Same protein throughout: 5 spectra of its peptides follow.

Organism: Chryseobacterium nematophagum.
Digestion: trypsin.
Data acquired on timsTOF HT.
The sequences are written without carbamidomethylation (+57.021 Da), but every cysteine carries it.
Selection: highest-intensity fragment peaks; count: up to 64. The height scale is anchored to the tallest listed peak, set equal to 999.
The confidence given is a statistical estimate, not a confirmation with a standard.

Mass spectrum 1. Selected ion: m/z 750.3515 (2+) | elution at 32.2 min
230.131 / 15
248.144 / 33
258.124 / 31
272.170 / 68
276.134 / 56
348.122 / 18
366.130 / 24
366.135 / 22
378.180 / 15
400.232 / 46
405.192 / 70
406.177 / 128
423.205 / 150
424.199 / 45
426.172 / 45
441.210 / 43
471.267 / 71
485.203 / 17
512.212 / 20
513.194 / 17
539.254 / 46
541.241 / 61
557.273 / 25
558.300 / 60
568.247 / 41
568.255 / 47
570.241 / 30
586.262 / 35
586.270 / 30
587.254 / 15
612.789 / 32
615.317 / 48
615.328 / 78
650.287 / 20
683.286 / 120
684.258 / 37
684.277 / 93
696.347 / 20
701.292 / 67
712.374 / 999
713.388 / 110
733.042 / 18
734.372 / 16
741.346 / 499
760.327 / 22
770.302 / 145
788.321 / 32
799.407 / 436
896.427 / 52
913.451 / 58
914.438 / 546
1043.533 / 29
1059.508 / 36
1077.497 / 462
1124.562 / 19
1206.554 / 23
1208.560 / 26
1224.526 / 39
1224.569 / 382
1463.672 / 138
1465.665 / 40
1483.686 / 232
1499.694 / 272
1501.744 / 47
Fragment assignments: 272.17 (y2), 400.23 (y3), 471.27 (y4), 558.30 (y5), 615.32 (y6), 712.37 (y7), 799.41 (y8), 914.44 (y9), 1077.50 (y10), 539.25 (y10²⁺), 1224.57 (y11), 612.79 (y11²⁺), 276.13 (b2), 423.21 (b3), 586.27 (b4), 701.29 (b5), 788.32 (b6), 896.43 (y9-H2O), 1206.55 (y11-H2O), 258.12 (b2-H2O), 405.19 (b3-H2O), 406.18 (b3-NH3), 568.26 (b4-H2O), 683.29 (b5-H2O), 684.26 (b5-NH3), 770.30 (b6-H2O), 248.14 (a2), 760.33 (a6), 741.35 (parent-H2O²⁺), 1499.69 (parent), 348.12 (internal-YN[Deamidated]S-H2O), 366.13 (internal-YN[Deamidated]S), 441.21 (internal-PGSAQ)
Shortlist:
#1 QFFYN[Deamidated]SPGSAQPR: very strong, 99%

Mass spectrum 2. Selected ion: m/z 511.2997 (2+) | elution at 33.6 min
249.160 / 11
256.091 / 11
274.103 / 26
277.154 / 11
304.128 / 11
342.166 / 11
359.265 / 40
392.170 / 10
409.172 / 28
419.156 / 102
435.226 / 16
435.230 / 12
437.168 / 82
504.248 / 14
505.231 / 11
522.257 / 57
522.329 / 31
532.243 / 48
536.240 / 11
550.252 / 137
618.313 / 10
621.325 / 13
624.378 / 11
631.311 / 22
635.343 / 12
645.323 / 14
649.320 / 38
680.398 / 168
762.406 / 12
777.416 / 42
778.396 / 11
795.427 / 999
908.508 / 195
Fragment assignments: 359.27 (y3), 522.33 (y4), 680.40 (y6), 795.43 (y7), 908.51 (y8), 777.42 (y7-H2O), 778.40 (y7-NH3), 645.32 (b6-H2O), 249.16 (internal-YI-CO), 256.09 (internal-N[Deamidated]GT-H2O), 274.10 (internal-N[Deamidated]GT), 277.15 (internal-YI), 435.23 (internal-GTYI), 437.17 (internal-N[Deamidated]GTY)
Shortlist:
#1 LIN[Deamidated]GTYIVK: very strong, 99%

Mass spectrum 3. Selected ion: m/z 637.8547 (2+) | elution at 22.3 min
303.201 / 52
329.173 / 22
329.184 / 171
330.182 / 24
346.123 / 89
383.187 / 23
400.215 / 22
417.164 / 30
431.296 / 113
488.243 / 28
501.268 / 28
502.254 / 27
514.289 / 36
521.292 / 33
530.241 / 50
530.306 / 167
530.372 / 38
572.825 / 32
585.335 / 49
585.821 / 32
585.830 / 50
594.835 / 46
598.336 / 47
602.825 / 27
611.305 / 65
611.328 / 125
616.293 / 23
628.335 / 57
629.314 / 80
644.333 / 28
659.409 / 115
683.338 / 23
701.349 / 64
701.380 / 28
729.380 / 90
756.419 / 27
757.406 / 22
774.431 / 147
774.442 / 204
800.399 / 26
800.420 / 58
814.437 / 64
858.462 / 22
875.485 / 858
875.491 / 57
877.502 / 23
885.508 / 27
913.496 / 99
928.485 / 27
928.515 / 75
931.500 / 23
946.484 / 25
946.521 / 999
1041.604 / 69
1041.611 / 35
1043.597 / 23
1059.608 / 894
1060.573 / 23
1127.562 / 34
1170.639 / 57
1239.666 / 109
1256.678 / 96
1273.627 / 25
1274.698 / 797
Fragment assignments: 303.20 (y3), 431.30 (y4), 530.37 (y5), 659.41 (y6), 774.43 (y7), 875.49 (y8), 946.52 (y9), 1059.61 (y10), 530.31 (y10²⁺), 329.18 (b3), 400.22 (b4), 501.27 (b5), 616.29 (b6), 756.42 (y7-H2O), 757.41 (y7-NH3), 858.46 (y8-NH3), 928.52 (y9-H2O), 1041.60 (y10-H2O), 521.29 (y10-H2O²⁺), 1170.64 (y11-NH3), 585.34 (y11-H2O²⁺), 585.82 (y11-NH3²⁺), 383.19 (b4-NH3), 1274.70 (parent), 346.12 (internal-TDE), 417.16 (internal-ATDE)
Shortlist:
#1 SQLATDEVKGVK: very strong, 99%

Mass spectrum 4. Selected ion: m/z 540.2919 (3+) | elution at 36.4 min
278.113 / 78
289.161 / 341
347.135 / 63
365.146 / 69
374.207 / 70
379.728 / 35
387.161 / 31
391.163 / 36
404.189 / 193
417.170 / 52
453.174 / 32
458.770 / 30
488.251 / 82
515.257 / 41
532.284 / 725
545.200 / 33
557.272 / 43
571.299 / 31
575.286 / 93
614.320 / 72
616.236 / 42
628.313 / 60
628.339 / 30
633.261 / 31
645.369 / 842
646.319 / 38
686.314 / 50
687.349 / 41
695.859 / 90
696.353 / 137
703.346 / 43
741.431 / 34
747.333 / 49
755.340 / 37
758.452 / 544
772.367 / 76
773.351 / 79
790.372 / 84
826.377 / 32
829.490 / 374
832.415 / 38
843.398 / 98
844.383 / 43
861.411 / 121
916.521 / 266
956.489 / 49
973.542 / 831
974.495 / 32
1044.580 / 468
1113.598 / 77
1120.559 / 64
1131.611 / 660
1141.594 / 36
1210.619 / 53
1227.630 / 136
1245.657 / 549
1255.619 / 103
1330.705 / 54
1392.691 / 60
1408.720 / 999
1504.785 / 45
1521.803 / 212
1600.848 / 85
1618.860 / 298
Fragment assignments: 289.16 (y2), 404.19 (y3), 532.28 (y4), 645.37 (y5), 758.45 (y6), 379.73 (y6²⁺), 829.49 (y7), 916.52 (y8), 973.54 (y9), 1044.58 (y10), 1131.61 (y11), 1245.66 (y12), 1408.72 (y13), 1521.80 (y14), 374.21 (b3), 488.25 (b4), 575.29 (b5), 646.32 (b6), 703.35 (b7), 790.37 (b8), 861.41 (b9), 974.50 (b10), 1330.71 (b13), 387.16 (y3-NH3), 515.26 (y4-NH3), 628.34 (y5-NH3), 741.43 (y6-NH3), 1113.60 (y11-H2O), 614.32 (y12-H2O²⁺), 695.86 (y13-H2O²⁺), 696.35 (y13-NH3²⁺), 1504.79 (y14-NH3), 557.27 (b5-H2O), 628.31 (b6-H2O), 686.31 (b7-NH3), 772.37 (b8-H2O), 773.35 (b8-NH3), 843.40 (b9-H2O), 844.38 (b9-NH3), 956.49 (b10-H2O), 1618.86 (parent), 278.11 (internal-YN), 347.14 (internal-YNS-H2O), 365.15 (internal-YNS)
Shortlist:
#1 PIYNSAGSALIKDNR: very strong, 99%

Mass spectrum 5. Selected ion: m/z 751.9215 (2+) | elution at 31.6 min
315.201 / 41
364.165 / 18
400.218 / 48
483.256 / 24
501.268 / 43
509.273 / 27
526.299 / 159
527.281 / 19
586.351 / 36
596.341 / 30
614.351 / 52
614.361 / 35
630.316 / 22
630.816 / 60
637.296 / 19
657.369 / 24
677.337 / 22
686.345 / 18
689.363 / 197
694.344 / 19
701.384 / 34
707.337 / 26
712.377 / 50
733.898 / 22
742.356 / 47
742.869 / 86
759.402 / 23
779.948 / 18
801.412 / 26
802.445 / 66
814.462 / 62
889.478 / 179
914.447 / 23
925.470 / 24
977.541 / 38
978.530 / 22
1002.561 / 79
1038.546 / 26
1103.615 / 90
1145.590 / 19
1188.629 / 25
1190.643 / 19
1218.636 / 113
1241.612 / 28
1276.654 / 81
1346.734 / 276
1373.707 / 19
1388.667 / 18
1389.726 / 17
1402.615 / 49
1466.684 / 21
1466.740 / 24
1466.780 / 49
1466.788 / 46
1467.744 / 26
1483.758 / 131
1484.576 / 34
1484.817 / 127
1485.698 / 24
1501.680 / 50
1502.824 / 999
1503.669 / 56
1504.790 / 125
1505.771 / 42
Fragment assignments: 315.20 (y3), 526.30 (y5), 689.36 (y6), 802.45 (y7), 889.48 (y8), 1002.56 (y9), 1103.62 (y10), 1218.64 (y11), 1346.73 (y12), 400.22 (b4), 501.27 (b5), 614.35 (b6), 701.38 (b7), 814.46 (b8), 977.54 (b9), 1188.63 (b11), 509.27 (y5-NH3), 483.26 (b5-H2O), 596.34 (b6-H2O), 1502.82 (parent)
Shortlist:
#1 GVKN[Deamidated]TISIYPNPAK: very strong, 99%

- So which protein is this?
  T9SS C-terminal target domain-containing protein (D1632_13320, A0A3M7L755).

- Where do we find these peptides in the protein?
  PIYNSAGSALIKDNR (76-90), QFFYNSPGSAQPR (405-417), SQLATDEVKGVK (774-785), GVKNTISIYPNPAK (783-796), LINGTYIVK (842-850).

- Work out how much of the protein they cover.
  Residue count: 60 covered of 866 total (7%).